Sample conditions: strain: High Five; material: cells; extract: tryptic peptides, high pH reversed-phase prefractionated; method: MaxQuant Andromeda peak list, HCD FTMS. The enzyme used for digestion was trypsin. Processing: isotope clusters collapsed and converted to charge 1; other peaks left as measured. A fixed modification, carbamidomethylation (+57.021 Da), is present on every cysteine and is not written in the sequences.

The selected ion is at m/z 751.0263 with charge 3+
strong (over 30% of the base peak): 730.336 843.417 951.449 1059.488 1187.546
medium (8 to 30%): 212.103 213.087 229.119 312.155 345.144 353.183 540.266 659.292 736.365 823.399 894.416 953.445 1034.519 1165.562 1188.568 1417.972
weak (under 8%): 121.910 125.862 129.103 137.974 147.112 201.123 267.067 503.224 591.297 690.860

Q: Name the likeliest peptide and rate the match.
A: RNECVALTDQIGATMSDLEK (99%)

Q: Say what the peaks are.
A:
| m/z | ion |
|---|---|
| 147.11 | y(1) |
| 591.30 | y(5) |
| 823.40 | y(7) |
| 894.42 | y(8) |
| 951.45 | y(9) |
| 659.29 | b(5) |
| 730.34 | b(6) |
| 843.42 | b(7) |
| 1059.49 | b(9) |
| 1187.55 | b(10) |
| 129.10 | y(1)-H2O |
| 201.12 | int(DL-CO) |
| 229.12 | int(DL) |